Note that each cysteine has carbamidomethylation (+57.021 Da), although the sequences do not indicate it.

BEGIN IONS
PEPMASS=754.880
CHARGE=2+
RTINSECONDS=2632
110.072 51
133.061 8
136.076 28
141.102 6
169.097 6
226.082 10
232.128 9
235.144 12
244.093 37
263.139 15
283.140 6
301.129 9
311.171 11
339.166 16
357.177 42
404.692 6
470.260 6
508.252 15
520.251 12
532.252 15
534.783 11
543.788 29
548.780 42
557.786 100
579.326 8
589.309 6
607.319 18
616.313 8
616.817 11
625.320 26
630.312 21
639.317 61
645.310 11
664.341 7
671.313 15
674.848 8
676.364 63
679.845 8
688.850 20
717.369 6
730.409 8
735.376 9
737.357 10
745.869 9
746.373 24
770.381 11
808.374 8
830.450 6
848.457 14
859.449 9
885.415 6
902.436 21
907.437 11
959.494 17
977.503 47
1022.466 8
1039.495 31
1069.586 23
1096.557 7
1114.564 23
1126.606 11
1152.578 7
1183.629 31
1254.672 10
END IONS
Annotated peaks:
ion	m/z
b(10)++	557.786
b(11)++	639.317
imm. H	110.072
b(9)+	977.503
b(10)-H2O++	548.780
b(3)+	357.177
b(2)+	244.093
y(9)+	1039.495
imm. Y	136.076
b(10)+	1114.564
y(8)+	902.436
b(11)-H2O++	630.312
b(12)++	688.850
b(5)+	607.319
b(9)-H2O+	959.494
b(3)-H2O+	339.166
y(4)+	532.252
int(YV)	263.139
b(8)+	848.457
int(YV-CO)	235.144
y(9)++	520.251
b(2)-H2O+	226.082
b(7)+	735.376
int(HY)	301.129
y(2)+	232.128
prec-H2O++	745.869
y(1)+	133.061
y(9)-NH3+	1022.466
b(12)-H2O++	679.845
a(5)+	579.326
y(10)+	1152.578
b(10)-H2O+	1096.557
b(6)+	664.341
b(5)-H2O+	589.309
b(7)-H2O+	717.369
b(8)-H2O+	830.450
b(4)+	470.260
y(8)-NH3+	885.415
Peptide candidates:
* ENLLHGALEHYVN, probability 99%
Modifications: none; Cleavages seen: 11 of 12; Protein: DNA polymerase subunit gamma-2 (POLG2, Q9UHN1); Taxon: Homo sapiens; Precursor neutral mass: 1507.745 Da; Residues the ladder does not order: E1-N2
Probable co-eluting peptide: ASPAGGPLEDVVIER, 2+, precursor 755.40. Ions: y(6)+ 730.409, y(7)+ 859.449, y(9)+ 1069.586, y(10)+ 1126.606, y(11)+ 1183.629, y(12)+ 1254.672

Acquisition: Biological source: Homo sapiens. Fragment ions were generated by HCD.